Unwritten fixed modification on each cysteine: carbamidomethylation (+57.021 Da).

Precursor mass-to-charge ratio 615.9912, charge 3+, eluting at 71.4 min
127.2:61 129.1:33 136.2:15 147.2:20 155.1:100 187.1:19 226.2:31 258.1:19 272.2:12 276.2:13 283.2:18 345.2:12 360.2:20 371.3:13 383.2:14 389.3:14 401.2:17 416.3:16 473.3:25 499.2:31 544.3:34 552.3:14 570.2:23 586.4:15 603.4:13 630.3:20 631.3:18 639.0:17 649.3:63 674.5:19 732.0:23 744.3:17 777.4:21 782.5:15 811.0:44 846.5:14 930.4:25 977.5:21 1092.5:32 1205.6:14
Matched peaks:
  147.2 y1 +K
  276.2 y2 +E
  389.3 y3 +L
  552.3 y4 +Y
  649.3 y5 +P
  777.4 y6 +K
  977.5 y8 +SL
  1092.5 y9 +D
  1205.6 y10 +I
  603.4 y10²⁺
  674.5 y12²⁺ +AA
  732.0 y13²⁺ +D
  782.5 y14²⁺ +T
  811.0 y15²⁺ +G
  846.5 y16²⁺ +A
  155.1 b2 +(+26)-AG
  226.2 b3 +A
  283.2 b4 +G
  499.2 b6 +TD
  570.2 b7 +A
  129.1 y1-H2O
  258.1 y2-H2O
  371.3 y3-H2O
  127.2 a2
  630.3 y11-NH3²⁺ or y11-H2O²⁺
  639.0 y11²⁺ or b14-H2O²⁺
  136.2 imm(Y)
Possible identities:
* (+26)-AGAGTDAAIDSLKPYLEK | good
Theoretical neutral mass: 1844.9520 Da
Explained intensity: 75%
Bonds covered: 15 of 17
Neutral mass: 1844.952 Da
Stretches of unproven order: A1-G2, S11-L12

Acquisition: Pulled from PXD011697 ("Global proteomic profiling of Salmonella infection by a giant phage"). Source organism: Salmonella phage SPN3US. Recorded for this sample: material: cells; medium: M9CA medium with glucose. Digestion: trypsin. Spectra were acquired on Orbitrap Fusion Lumos. Expect fragment mass errors of up to 0.5 m/z.